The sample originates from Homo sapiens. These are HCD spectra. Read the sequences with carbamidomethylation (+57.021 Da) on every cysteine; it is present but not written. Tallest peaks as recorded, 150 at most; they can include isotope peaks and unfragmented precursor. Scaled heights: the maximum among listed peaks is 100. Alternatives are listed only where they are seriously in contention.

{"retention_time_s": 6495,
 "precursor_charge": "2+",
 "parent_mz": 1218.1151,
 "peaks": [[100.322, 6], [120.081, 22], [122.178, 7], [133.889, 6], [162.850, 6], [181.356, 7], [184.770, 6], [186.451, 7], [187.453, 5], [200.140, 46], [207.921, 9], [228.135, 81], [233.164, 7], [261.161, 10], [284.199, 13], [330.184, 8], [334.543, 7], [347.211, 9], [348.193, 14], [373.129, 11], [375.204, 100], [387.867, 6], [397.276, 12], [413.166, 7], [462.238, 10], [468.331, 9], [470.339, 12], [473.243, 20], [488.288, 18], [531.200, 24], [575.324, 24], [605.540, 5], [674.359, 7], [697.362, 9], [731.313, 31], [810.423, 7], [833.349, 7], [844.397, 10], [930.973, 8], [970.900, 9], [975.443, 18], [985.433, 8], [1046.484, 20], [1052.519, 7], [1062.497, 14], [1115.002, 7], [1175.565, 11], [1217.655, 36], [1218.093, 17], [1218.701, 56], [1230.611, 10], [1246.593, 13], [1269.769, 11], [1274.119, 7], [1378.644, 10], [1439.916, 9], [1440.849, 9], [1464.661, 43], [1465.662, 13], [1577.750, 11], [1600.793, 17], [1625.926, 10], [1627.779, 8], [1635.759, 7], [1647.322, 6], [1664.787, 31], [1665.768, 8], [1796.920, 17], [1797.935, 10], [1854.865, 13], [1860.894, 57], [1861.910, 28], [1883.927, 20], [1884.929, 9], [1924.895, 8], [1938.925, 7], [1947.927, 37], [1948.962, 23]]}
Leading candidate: NIFISPVSISM(+15.99)ALAMLSLGTCGH [0.95]
Modified residues: oxidation on M11; Chemical formula: C106H175N27O32S3; Theoretical neutral mass: 2434.2059 Da; Error: +4.0 ppm; Matched intensity: 58%; Bonds covered: 14 of 22; From protein: Corticosteroid-binding globulin (SERPINA6, P08185); Species: Homo sapiens; Stretches of unproven order: N1-I2, P6-V7, S10-M11, A12-L13, S17-L18, G19-T20, C21-H23
Ion assignments:
immonium F	120.081
a2	200.140
b2	228.135
int(IF-CO)	233.164
int(IF)	261.161
int(FIS-H2O)	330.184
a3	347.211
int(FIS)	348.193
y3	373.129
b3	375.204
b4	488.288
y5	531.200
b5	575.324
y7	731.313
y8	844.397
y18^2	930.973
y9	975.443
y10	1046.484
y12	1230.611
y14	1464.661
y14 isotope	1465.662
y15	1577.750
y16-CH4SO	1600.793
y16	1664.787
y18-CH4SO	1796.920
y18-CH4SO isotope	1797.935
y18	1860.894
y18 isotope	1861.910
y19	1947.927